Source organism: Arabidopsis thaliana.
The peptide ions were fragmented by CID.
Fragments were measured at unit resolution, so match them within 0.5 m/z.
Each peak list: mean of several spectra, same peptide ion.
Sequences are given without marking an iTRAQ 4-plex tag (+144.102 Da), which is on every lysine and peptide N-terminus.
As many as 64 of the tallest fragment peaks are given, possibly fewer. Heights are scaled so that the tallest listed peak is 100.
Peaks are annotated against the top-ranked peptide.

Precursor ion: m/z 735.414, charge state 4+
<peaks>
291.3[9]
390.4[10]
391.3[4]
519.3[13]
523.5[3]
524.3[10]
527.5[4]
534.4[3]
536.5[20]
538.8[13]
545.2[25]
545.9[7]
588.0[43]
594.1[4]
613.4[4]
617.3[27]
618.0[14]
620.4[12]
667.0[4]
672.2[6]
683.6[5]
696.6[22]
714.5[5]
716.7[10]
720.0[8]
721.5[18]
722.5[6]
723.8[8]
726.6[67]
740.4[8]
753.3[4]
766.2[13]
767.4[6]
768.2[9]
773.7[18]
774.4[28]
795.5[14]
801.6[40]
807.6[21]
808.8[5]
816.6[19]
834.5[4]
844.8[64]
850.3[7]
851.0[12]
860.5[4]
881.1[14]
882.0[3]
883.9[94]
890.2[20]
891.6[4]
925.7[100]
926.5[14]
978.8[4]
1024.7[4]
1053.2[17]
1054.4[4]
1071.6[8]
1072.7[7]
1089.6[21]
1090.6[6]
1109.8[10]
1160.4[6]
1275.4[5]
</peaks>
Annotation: [(291.3, "y1"), (390.4, "y2"), (519.3, "y3"), (620.4, "y4"), (721.5, "y5"), (834.5, "y6"), (891.6, "y7"), (1089.6, "y9"), (524.3, "b7^2"), (667.0, "b10^2"), (766.2, "b12^2"), (816.6, "b13^2"), (890.2, "b14^2"), (925.7, "b15^2"), (1024.7, "b17^2"), (1053.2, "b18^2"), (1109.8, "b19^2"), (1071.6, "y9-18"), (860.5, "y15-18^2"), (807.6, "b13-18^2"), (881.1, "b14-18^2"), (391.3, "y2 iso1"), (722.5, "y5 iso1"), (1090.6, "y9 iso1")]
Top candidate: VETGMIKPGMVVTFAPTGLTTEVK - confident, 99%
Modified residues: only the fixed ones
Calculated monoisotopic mass: 2937.6285 Da
Explained intensity: 35%
Bonds covered: 13 of 23
Residues the ladder does not order: V1-K7, P8-M10, P16-T17